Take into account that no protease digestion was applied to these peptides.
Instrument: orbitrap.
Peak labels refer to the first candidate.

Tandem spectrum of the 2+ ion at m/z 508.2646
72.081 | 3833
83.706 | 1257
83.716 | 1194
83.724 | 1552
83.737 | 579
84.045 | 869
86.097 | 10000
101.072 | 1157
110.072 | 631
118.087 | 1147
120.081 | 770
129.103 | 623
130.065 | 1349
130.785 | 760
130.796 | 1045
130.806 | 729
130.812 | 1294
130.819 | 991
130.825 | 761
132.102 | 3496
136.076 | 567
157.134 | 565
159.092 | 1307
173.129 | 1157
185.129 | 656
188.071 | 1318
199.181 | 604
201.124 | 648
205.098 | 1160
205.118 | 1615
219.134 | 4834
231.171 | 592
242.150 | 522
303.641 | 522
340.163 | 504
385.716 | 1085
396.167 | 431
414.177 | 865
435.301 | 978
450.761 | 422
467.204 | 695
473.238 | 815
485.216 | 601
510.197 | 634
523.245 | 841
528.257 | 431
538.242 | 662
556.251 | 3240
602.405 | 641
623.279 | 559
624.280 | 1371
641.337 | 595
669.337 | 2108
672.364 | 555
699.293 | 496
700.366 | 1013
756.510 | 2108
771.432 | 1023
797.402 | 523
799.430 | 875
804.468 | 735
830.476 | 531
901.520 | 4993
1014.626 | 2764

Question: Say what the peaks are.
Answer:
132.102,y1
219.134,y2
414.177,b3
485.216,b4
556.251,b5
669.337,b6
797.402,b7
201.124,y2-H2O
396.167,b3-H2O
467.204,b4-H2O
538.242,b5-H2O
528.257,a5
84.045,Imm-E-H2O
86.097,Imm-L/I
101.072,Imm-Q
110.072,Imm-H
120.081,Imm-F

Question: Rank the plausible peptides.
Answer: EHFAALQSL, probability 98%

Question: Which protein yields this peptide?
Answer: COMM domain-containing protein 9 (COMMD9, Q9P000), residues 7 to 15.